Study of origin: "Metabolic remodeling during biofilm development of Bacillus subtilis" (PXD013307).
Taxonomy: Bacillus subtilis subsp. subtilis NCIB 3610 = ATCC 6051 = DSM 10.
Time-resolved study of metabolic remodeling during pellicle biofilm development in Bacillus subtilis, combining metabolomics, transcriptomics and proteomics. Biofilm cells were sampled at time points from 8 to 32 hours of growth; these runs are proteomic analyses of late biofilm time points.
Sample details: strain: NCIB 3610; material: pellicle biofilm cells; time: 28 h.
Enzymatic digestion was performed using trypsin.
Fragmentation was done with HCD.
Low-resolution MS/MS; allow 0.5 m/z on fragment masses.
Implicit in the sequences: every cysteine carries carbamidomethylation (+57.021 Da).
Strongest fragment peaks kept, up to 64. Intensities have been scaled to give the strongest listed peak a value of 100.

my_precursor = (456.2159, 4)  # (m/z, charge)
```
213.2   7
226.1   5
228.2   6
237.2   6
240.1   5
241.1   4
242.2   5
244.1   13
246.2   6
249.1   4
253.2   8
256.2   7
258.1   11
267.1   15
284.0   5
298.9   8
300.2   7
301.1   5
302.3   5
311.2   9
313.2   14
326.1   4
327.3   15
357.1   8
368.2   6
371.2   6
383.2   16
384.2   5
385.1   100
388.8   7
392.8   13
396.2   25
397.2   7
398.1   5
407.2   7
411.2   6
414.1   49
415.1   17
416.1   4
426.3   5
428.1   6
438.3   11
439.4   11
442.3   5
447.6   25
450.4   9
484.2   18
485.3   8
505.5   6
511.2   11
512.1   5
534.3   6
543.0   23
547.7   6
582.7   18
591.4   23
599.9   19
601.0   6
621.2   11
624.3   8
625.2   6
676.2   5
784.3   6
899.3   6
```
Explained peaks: 246.2 = y2 +AR, 383.2 = y3 +H, 484.2 = y4 +T, 621.2 = y5 +H, 311.2 = y5++, 784.3 = y6 +Y, 392.8 = y6++, 899.3 = y7 +D, 450.4 = y7++, 543.0 = y9++ +GQ, 599.9 = y10++ +N, 267.1 = b2 +HE, 414.1 = b3 +F, 511.2 = b4 +P, 624.3 = b5 +I, 228.2 = y2-H2O, 249.1 = b2-H2O, 396.2 = b3-H2O, 384.2 = y3 13C, 397.2 = b3-H2O 13C, 415.1 = b3 13C, 485.3 = y4 13C, 512.1 = b4 13C
Proposed peptide: HEFPINGQDYHTHAR, very high, 99%
Modifications: none | Elemental formula: C80H112N26O24 | Error: +0.1 ppm | Matched intensity: 41% | Source protein: SPbeta prophage-derived uncharacterized protein YomK (yomK, O31974) | Location: 25-39 | Organism: Bacillus subtilis | Order not shown by the fragments: H1-E2, G7-Q8, A14-R15